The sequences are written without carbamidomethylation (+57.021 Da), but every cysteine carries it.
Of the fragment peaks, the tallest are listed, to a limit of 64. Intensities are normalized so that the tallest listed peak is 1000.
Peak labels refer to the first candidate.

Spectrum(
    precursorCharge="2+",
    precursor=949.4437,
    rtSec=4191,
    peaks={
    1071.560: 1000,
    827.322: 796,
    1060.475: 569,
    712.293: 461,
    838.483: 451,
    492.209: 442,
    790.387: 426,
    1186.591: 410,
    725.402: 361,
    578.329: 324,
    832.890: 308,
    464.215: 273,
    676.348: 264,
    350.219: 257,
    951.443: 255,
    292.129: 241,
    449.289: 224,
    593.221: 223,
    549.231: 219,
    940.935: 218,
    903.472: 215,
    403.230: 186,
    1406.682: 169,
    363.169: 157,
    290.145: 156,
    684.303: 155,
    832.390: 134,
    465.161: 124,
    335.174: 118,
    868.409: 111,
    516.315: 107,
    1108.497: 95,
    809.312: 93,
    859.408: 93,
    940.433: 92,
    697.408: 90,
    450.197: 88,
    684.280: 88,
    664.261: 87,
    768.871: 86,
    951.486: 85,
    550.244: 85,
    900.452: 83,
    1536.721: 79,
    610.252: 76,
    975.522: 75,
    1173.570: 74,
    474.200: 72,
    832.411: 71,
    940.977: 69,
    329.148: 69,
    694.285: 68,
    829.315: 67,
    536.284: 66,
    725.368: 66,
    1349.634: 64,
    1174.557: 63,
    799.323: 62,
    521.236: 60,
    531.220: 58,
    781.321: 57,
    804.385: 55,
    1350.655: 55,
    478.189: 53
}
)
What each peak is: 290.145 [y2], 403.230 [y3], 516.315 [y4], 676.348 [y5], 790.387 [y6], 903.472 [y7], 1071.560 [y9], 536.284 [y9++], 1186.591 [y10], 1406.682 [y12], 832.390 [y15++], 292.129 [b3], 363.169 [b4], 492.209 [b5], 549.231 [b6], 712.293 [b7], 827.322 [b8], 1108.497 [b11], 474.200 [b5-H2O], 531.220 [b6-H2O], 694.285 [b7-H2O], 809.312 [b8-H2O], 335.174 [a4], 464.215 [a5], 521.236 [a6], 684.303 [a7], 799.323 [a8], 940.433 [precursor-H2O++], 940.935 [precursor-NH3++], 329.148 [internal-AGAE], 465.161 [internal-EGYD]
Best match: YAGAEGYDPALNCLLDR
Reliability: secure
Mods: only the fixed ones; Chemical formula: C82H124N22O28S; Calculated monoisotopic mass: 1896.8676 Da; Mass error: +2.8 ppm; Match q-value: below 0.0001; From protein: Serine aminopeptidase S33 domain-containing protein (EDS130_LOCUS38715, A0A816FTV3); Protein positions: 189-205; Precursor neutral mass: 1896.873 Da

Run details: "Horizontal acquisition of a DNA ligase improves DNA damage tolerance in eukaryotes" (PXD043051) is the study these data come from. organism=Adineta vaga. Experimental condition: material: whole animal soluble protein extract. Proteolysis was carried out with trypsin. Spectra were acquired on timsTOF Pro.